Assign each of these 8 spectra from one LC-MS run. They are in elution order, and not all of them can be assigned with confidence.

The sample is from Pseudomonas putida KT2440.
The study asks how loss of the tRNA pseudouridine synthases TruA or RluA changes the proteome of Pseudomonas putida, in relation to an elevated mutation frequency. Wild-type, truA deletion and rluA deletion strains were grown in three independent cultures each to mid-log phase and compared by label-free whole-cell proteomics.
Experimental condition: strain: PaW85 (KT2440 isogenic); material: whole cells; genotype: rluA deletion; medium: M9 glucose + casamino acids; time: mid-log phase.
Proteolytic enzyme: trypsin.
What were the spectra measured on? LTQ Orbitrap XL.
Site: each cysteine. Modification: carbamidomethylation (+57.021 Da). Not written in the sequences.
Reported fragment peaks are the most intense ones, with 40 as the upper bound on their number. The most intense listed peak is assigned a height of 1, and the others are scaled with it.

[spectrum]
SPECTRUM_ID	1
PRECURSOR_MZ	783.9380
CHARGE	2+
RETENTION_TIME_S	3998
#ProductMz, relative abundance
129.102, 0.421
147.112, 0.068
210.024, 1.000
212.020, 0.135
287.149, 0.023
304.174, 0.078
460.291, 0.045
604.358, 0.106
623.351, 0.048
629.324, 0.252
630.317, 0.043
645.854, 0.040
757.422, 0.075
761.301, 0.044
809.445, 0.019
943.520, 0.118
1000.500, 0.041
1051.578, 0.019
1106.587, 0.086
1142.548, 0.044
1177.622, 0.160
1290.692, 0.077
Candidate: KFIAYSVKPEQQK selected as M+1 99%
Assignments: 129.102 y1-H2O; 147.112 y1; 460.291 b4; 623.351 b5; 629.324 y5; 645.854 y11++; 757.422 y6; 809.445 b7; 943.520 y8; 1106.587 y9; 1177.622 y10; 1290.692 y11

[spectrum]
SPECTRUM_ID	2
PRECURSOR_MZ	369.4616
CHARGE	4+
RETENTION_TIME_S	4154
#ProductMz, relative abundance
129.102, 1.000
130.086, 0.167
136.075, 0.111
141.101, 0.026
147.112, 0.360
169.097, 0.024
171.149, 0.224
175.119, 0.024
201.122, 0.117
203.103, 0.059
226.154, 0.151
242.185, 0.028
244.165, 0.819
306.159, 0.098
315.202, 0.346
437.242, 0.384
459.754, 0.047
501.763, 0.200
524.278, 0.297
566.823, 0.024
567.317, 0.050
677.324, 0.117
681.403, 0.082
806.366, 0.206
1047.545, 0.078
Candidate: LKEIYRN(+0.98)EIAPK 95%
Assignments: 129.102 y1-H2O; 130.086 y1-NH3; 136.075 imm. Y; 141.101 int(AP-CO); 147.112 y1; 169.097 int(AP); 226.154 y2-H2O; 242.185 b2; 244.165 y2; 315.202 y3; 459.754 b7++; 524.278 b8++; 1047.545 b8

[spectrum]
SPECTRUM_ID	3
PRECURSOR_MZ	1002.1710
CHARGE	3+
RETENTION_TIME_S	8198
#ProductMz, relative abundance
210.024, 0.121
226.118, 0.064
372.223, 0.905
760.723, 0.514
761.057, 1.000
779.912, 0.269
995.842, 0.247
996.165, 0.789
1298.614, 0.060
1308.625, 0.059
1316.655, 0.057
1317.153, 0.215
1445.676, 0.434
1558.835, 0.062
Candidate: QIDEWRGNGELFPYDKGDGNVIKPQK selected as M+1 60%
Assignments: 226.118 int(PQ); 372.223 y3; 779.912 y14++; 995.842 parent-H2O+++; 996.165 parent-NH3+++; 1298.614 b11; 1316.655 b23++; 1317.153 b23++ isotope; 1445.676 b12; 1558.835 y14

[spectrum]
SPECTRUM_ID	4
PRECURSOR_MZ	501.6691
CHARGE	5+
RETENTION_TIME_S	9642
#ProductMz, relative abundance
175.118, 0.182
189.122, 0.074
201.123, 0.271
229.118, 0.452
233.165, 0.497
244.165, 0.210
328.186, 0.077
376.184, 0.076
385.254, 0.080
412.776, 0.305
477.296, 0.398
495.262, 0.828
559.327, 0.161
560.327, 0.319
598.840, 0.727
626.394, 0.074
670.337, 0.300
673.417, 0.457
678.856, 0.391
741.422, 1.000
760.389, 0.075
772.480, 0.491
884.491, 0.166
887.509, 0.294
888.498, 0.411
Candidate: TDKVNLGVGVYCNEEGRIPLLR selected as M+2 90%
Assignments: 175.118 y1; 412.776 y7++; 477.296 y8++; 598.840 y10++; 670.337 y11-NH3++; 678.856 y11++; 760.389 y12++; 884.491 b9

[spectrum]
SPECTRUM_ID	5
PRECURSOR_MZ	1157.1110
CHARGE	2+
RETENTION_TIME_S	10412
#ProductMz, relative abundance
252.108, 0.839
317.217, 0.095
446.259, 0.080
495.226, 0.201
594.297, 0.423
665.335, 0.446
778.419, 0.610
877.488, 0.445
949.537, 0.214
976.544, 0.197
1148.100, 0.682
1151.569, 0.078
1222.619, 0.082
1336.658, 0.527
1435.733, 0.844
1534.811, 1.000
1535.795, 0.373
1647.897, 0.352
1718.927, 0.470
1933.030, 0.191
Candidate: NHKDVAIVVNASDYAGIVEGLK selected as M+1 50% / NHKDVAIVVNASDYAGVLEGLK selected as M+1 45%
More than one sequence is compatible with the scan.
Assignments (first sequence): 252.108 b2; 317.217 y3; 446.259 y4; 495.226 b4; 594.297 b5; 665.335 b6; 778.419 b7; 877.488 b8; 949.537 y9; 976.544 b9; 1148.100 parent-NH3++; 1222.619 y12; 1336.658 y13; 1435.733 y14; 1534.811 y15; 1647.897 y16; 1718.927 y17; 1933.030 y19

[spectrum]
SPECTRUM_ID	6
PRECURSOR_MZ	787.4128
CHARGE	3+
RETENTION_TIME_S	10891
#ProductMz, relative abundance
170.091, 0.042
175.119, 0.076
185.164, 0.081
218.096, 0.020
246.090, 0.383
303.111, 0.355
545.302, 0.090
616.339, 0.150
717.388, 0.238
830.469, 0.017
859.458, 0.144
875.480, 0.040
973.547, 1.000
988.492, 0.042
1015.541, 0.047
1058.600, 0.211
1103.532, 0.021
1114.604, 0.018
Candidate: VLDGQVFKGAVAADEAATAELQR selected as M+1 90%
Assignments: 175.119 y1; 185.164 a2; 545.302 y4; 616.339 y5; 717.388 y6; 859.458 y8; 988.492 y9; 1015.541 b10; 1103.532 y10

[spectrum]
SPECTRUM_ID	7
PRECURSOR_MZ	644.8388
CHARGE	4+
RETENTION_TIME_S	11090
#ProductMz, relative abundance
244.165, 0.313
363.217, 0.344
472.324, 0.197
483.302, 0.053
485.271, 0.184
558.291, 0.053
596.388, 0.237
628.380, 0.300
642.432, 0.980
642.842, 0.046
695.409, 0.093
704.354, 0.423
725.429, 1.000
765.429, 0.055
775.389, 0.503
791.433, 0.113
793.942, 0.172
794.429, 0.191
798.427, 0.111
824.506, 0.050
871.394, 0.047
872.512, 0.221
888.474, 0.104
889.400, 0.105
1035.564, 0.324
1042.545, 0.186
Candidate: FGKYYETVGPGLNIYFPPIDRK selected as M+2 90%
Assignments: 363.217 y6++; 628.380 y5; 725.429 y6; 765.429 y13++; 793.942 y14++; 871.394 b7-H2O; 872.512 y7; 889.400 b7; 1035.564 y8

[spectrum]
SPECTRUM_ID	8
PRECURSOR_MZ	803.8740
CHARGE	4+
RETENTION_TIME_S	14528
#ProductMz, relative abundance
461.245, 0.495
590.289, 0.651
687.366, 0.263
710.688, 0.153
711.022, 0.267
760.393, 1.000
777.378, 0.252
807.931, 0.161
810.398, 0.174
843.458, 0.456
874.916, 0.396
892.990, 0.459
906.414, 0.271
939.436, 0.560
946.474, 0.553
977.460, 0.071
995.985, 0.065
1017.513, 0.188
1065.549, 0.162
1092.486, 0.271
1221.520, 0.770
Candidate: KGFDSLEEADELEEDMLDKAWGLEAQSR selected as M+1 99%
Assignments: 461.245 y4; 590.289 y5; 687.366 y12++; 760.393 y7; 777.378 b7; 810.398 y14++; 874.916 y15++; 906.414 b8; 939.436 y16++; 946.474 y8; 977.460 b9; 995.985 y17++; 1017.513 y9; 1092.486 b10; 1221.520 b11